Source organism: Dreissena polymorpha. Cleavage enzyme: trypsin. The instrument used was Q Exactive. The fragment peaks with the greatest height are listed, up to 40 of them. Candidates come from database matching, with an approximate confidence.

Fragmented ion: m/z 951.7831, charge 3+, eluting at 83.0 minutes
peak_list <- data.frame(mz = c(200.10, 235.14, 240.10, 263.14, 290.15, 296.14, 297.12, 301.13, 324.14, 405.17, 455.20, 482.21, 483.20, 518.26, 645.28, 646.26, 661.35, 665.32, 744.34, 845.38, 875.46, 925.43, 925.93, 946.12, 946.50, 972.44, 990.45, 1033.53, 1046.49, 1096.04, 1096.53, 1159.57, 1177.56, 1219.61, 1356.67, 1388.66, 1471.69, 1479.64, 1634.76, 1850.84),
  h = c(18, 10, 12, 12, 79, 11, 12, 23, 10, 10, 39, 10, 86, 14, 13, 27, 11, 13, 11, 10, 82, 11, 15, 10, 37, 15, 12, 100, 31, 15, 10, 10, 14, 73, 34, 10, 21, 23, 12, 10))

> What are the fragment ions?
b2 200.10
int. YV-CO 235.14
b3-NH3 240.10
int. YV 263.14
y2 290.15
b4-H2O 296.14
b4-NH3 297.12
int. GGW 301.13
y3 405.17
b5-H2O 482.21
b5-NH3 483.20
y4 518.26
b6-H2O 645.28
b6-NH3 646.26
y5 665.32
b7-H2O 744.34
y7 875.46
y15^2+ 925.43
y15^2+ isotope 925.93
y8 946.50
y9 1033.53
y17^2+ 1046.49
y19^2+ 1177.56
y10 1219.61
y11 1356.67
y12 1471.69
y13 1634.76

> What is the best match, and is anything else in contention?
QAGGWYVLETNYDHWSAPLFLDDR
Match probability: 0.99